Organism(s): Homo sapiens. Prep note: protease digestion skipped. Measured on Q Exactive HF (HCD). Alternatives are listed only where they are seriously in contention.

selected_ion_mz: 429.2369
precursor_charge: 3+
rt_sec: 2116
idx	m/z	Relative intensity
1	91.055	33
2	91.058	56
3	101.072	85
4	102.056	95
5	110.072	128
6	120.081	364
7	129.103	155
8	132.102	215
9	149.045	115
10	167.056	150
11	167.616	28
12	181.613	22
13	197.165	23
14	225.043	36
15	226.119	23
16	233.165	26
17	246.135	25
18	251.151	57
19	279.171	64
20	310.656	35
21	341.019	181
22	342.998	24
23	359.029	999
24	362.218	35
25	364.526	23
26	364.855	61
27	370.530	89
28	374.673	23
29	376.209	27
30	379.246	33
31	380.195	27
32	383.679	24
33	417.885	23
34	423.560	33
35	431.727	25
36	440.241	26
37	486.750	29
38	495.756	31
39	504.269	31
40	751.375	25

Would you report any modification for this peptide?
No, none.

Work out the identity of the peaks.
imm(Q) (101.072), imm(E) (102.056), imm(H) (110.072), imm(F) (120.081), y1 (132.102), b3-NH3^2 (181.613), b4-NH3^2 (246.135), y2 (279.171), b5-NH3^2 (310.656), b3-NH3 (362.218), b3 (379.246), LHE internal (380.195), precursor-NH3^3 (423.560), b7-NH3^2 (431.727), b7^2 (440.241), b8-NH3^2 (495.756), b8^2 (504.269), b6 (751.375)

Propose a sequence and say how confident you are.
KLHEENKQFL (99%)

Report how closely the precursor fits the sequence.
Compared with the calculated m/z (429.2348), the error amounts to +4.8 ppm.